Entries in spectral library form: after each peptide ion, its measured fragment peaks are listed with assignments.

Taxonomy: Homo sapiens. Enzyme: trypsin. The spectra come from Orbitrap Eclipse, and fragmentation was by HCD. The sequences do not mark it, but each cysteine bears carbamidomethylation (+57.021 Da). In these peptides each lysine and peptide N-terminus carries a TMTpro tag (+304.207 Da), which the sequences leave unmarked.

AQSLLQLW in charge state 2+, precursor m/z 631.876
112.4380 = 5; 112.4502 = 5; 112.4746 = 7; 112.4773 = 6; 112.4966 = 7; 112.5000 = 7; 118.5963 = 5; 118.5998 = 5; 118.6389 = 6; 118.6513 = 5
118.6560 = 5; 118.6597 = 7; 118.6636 = 7; 118.6735 = 7; 125.2786 = 6; 125.3181 = 5; 125.3213 = 5; 125.3345 = 5; 125.3437 = 5; 125.3477 = 5
125.3584 = 6; 140.4467 = 5; 140.5011 = 5; 140.5175 = 6; 140.5238 = 5; 140.5285 = 6; 140.5419 = 6; 149.1629 = 5; 149.1887 = 5; 158.6119 = 5
158.6315 = 5; 158.6595 = 6; 159.0915 = 11 immonium W; 169.0144 = 5; 180.3759 = 5; 180.4794 = 5; 181.6070 = 24; 181.6140 = 33; 188.0703 = 29; 193.1481 = 5
205.0969 = 32 y1; 207.1902 = 6; 222.8331 = 5; 242.1497 = 14 int. LQ; 287.1692 = 40; 296.1744 = 6; 318.1811 = 16 y2; 324.5404 = 5; 343.7117 = 11; 352.7161 = 5
376.2510 = 17 b1; 451.3197 = 9; 504.3097 = 30 b2; 573.3313 = 34 b3-H2O; 591.3420 = 72 b3; 591.3748 = 5; 620.3721 = 6; 676.4322 = 23 a4; 686.4155 = 17 b4-H2O; 704.4260 = 100 b4
769.4698 = 5; 817.5107 = 39 b5; 834.5338 = 7; 945.5686 = 10 b6
P(correct): 99%

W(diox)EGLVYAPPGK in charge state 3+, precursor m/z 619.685
110.0711 = 3; 119.0489 = 6; 120.0805 = 3; 136.0754 = 100 immonium Y; 181.6061 = 4; 181.6128 = 15; 230.1698 = 18; 232.1765 = 5; 233.0916 = 4; 233.1799 = 7
278.1132 = 8; 303.2003 = 49 y3^2; 305.2140 = 17 tag ion; 312.1624 = 18; 322.2406 = 5; 323.2246 = 4; 351.7267 = 42 y4^2; 369.1837 = 3; 388.2875 = 8; 406.2615 = 9
418.2982 = 4; 451.3195 = 45 y1; 463.2832 = 31; 490.2646 = 4; 508.3410 = 32 y2; 523.2830 = 6 b1; 528.2687 = 7; 548.3723 = 24; 562.3516 = 4; 564.2939 = 6
576.3671 = 61; 580.3622 = 10; 605.3935 = 59 y3; 623.3177 = 60; 635.3301 = 3; 652.3256 = 6 b2; 695.3887 = 12; 702.4461 = 35 y4; 704.4258 = 4; 706.3678 = 6
709.3467 = 43 b3; 711.4351 = 5; 720.3348 = 4; 739.4302 = 22; 752.3920 = 5; 794.4359 = 17 a4; 810.4155 = 12; 822.4305 = 58 b4; 839.9404 = 3; 840.4379 = 6
842.9478 = 5; 849.4398 = 4; 852.4521 = 5; 853.4720 = 7; 893.5027 = 5 a5; 921.4984 = 35 b5; 973.4792 = 4; 1084.5623 = 8 b6; 1155.5962 = 3 b7; 1517.7323 = 4
1519.7295 = 7; 1525.7526 = 3; 1527.7566 = 4; 1529.7650 = 6
P(correct): 90%

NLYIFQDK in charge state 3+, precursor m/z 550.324
112.6080 = 2; 119.0489 = 2; 120.0805 = 64 immonium F; 120.0841 = 2; 136.0754 = 49 immonium Y; 157.1688 = 2; 159.0913 = 2; 165.1019 = 11; 181.0604 = 2; 181.6119 = 11
199.0708 = 2; 226.1633 = 2 y1^2; 227.0658 = 3; 230.1698 = 8; 232.1766 = 2; 233.1644 = 3; 233.1801 = 3; 242.0811 = 2; 244.0926 = 3 int. QD; 259.1076 = 2
276.1339 = 7 int. FQ; 283.6768 = 3 y2^2; 294.6928 = 3; 305.2140 = 13 tag ion; 338.7007 = 9 y3-H2O^2; 348.2049 = 2; 388.2874 = 6; 391.2614 = 3 a1; 418.2534 = 2; 419.2568 = 48 b1
436.2552 = 2; 450.3167 = 2; 451.3194 = 50 y1; 504.3459 = 22 a2; 531.3376 = 6; 532.3408 = 100 b2; 565.3436 = 3; 566.3122 = 1; 566.3460 = 48 y2; 588.3784 = 3
600.8138 = 2; 606.3599 = 8; 667.4092 = 24 a3; 676.3925 = 3 y3-H2O; 677.3779 = 20 y3-NH3; 686.4144 = 3; 691.4490 = 2; 692.4515 = 2; 694.4037 = 25 y3; 695.4035 = 100 b3
719.4432 = 5; 720.4465 = 6; 780.4938 = 5 a4; 806.4349 = 3; 808.4875 = 29 b4; 832.5267 = 3; 833.5295 = 4; 841.4720 = 12 y4; 955.5538 = 3 b5; 1310.6471 = 2
1312.6438 = 2; 1318.6654 = 2; 1320.6738 = 3; 1324.6854 = 2
P(correct): 99%

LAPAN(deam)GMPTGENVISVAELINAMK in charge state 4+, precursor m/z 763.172
171.1127 = 6 int. VA; 199.1077 = 5 int. PT; 201.0869 = 7 int. AE; 214.1185 = 3 int. NV; 228.1342 = 3 int. IN; 230.1702 = 6; 238.1186 = 4; 258.1448 = 3 int. SVA; 284.1242 = 12 int. PAN(deam); 293.6978 = 6
301.1144 = 3 int. GEN; 305.2145 = 10 tag ion; 314.1712 = 4 int. AEL; 341.1457 = 12 int. PAN(deam)G; 357.1771 = 3; 385.1720 = 13 int. PTGE; 387.1876 = 3 int. SVAE; 388.2882 = 4; 390.3038 = 9 a1; 390.6982 = 5
400.1829 = 4 int. GENV; 415.2409 = 4; 418.2988 = 42 b1; 440.2325 = 6; 451.3202 = 50 y1; 454.1937 = 3; 461.3411 = 4 a2; 482.1885 = 6; 482.2613 = 3; 484.7564 = 4
488.3333 = 5; 489.3359 = 100 b2; 499.2151 = 14 int. PTGEN; 570.2889 = 8; 580.2735 = 4; 581.2570 = 5; 582.3608 = 48 y2; 598.2836 = 22 int. PTGENV; 629.4309 = 3 a4; 653.3979 = 22 y3
657.4257 = 14 b4; 711.3673 = 9; 750.4142 = 7 y4-NH3; 766.3731 = 4; 767.4406 = 36 y4; 770.3945 = 5; 772.4524 = 16 b5; 778.4088 = 3; 779.3998 = 8; 780.3900 = 6
798.3988 = 4; 801.4790 = 5 a6; 829.4738 = 65 b6; 879.4564 = 4; 880.5242 = 10 y5; 897.4675 = 3; 932.5191 = 13 a7; 942.5035 = 5 b7-H2O; 960.5135 = 52 b7; 968.5043 = 3
993.6080 = 3 y6; 1097.5465 = 8; 1193.6876 = 4 y8; 1379.7877 = 3 y10
P(correct): 99%

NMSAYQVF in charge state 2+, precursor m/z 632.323
120.0802 = 3 immonium F; 125.1255 = 1; 136.0750 = 54 immonium Y; 166.0855 = 7 y1; 181.0964 = 4; 181.6096 = 9; 182.1280 = 2; 183.1120 = 1; 185.1640 = 2; 200.1383 = 3
207.1118 = 3 int. AY-CO; 213.1588 = 2; 215.1017 = 2; 219.0789 = 1 int. MS; 230.1692 = 1; 235.1069 = 2 int. AY; 265.1537 = 5 y2; 275.1018 = 2; 292.1281 = 12 int. YQ; 301.6487 = 5
305.2131 = 1 tag ion; 310.1621 = 24; 318.1685 = 4; 319.1674 = 2; 328.1855 = 5; 331.6833 = 1; 345.6804 = 8; 353.6869 = 11; 375.2015 = 1 y3-H2O; 392.2450 = 2
410.2289 = 4; 419.2560 = 9 b1; 522.3010 = 3 a2; 550.2959 = 10 b2; 564.2928 = 10; 609.3323 = 2 a3; 619.3170 = 13 b3-H2O; 635.3296 = 26; 637.3276 = 25 b3; 662.3604 = 1
678.3701 = 4; 680.3696 = 12 a4; 690.3536 = 9 b4-H2O; 691.3386 = 2 b4-NH3; 706.3663 = 100; 708.3292 = 2; 708.3643 = 81 b4; 791.4553 = 1; 819.4501 = 27; 843.4316 = 6 a5
871.4268 = 24 b5; 888.4531 = 5; 918.5179 = 2; 971.4902 = 3 a6; 999.4851 = 14 b6; 1033.5443 = 21; 1108.5831 = 1; 1109.5929 = 1
P(correct): 99%

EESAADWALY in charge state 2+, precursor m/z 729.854
112.2582 = 2; 112.2609 = 2; 112.2777 = 3; 112.2805 = 2; 118.4079 = 4; 118.4293 = 3; 125.0680 = 2; 125.0774 = 3; 125.1004 = 2; 125.1165 = 3
136.0751 = 3 immonium Y; 140.2524 = 2; 140.3186 = 2; 148.8474 = 2; 148.8819 = 2; 157.1330 = 5; 158.3001 = 2; 158.3131 = 2; 159.0910 = 71 immonium W; 168.6779 = 2
180.1042 = 2; 180.1436 = 2; 180.3374 = 2; 181.6110 = 24; 182.0805 = 2 y1; 192.8136 = 2; 230.1275 = 2 int. WA-CO; 258.1226 = 2 int. WA; 274.1181 = 2 int. DW-CO; 284.1015 = 3
288.2018 = 3; 295.1643 = 7 y2; 302.1122 = 3 int. DW; 316.6628 = 4; 338.1842 = 4; 352.1814 = 9; 361.1863 = 4; 396.7044 = 4; 434.2555 = 5 b1; 524.2535 = 3
533.2606 = 5; 547.2582 = 7; 563.2975 = 8 b2; 582.7746 = 3; 632.3194 = 5 b3-H2O; 650.3300 = 12 b3; 693.3718 = 2 a4; 703.3570 = 4 b4-H2O; 721.3657 = 17 b4; 764.4097 = 2 a5
792.4031 = 16 b5; 889.4186 = 3 b6-H2O; 906.4280 = 3; 907.3576 = 3; 907.4290 = 100 b6; 964.4512 = 4; 976.4495 = 3; 978.4644 = 2; 1007.4880 = 3; 1035.4847 = 10
1065.5116 = 2 a7; 1093.5093 = 5 b7; 1164.5459 = 7 b8; 1303.7277 = 2
P(correct): 99%